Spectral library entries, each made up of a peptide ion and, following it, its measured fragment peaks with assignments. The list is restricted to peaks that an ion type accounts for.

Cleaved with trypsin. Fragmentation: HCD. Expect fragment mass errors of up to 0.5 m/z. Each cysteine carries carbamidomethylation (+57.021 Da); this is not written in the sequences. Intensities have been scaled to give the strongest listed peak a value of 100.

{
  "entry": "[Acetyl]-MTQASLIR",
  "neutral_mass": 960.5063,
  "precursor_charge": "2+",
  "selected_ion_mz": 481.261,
  "mz": [104.16, 146.13, 174.05, 175.15, 257.20, 288.30, 401.33, 472.47, 488.42, 559.46, 560.51, 687.56, 688.48, 788.62],
  "relInt": [9, 15, 9, 22, 6, 16, 13, 17, 41, 100, 15, 28, 8, 24],
  "assignment": ["immonium M", "a1", "b1", "y1", "b2-H2O", "y2", "y3", "precursor-H2O^2", "y4", "y5", "y5 M+1", "y6", "y6 M+1", "y7"]
}
Chance of being right: 99%

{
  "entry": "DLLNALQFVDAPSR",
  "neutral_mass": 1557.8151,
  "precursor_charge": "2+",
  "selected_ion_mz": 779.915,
  "mz": [175.13, 229.20, 324.24, 430.26, 456.17, 460.34, 527.19, 545.36, 791.53, 919.73, 1032.78, 1103.80, 1217.84],
  "relInt": [43, 68, 59, 83, 43, 55, 95, 61, 50, 59, 78, 54, 100],
  "assignment": ["y1", "b2", "b3-H2O", "y4", "b4", "y8^2", "b5", "y5", "y7", "y8", "y9", "y10", "y11"]
}
Chance of being right: 99%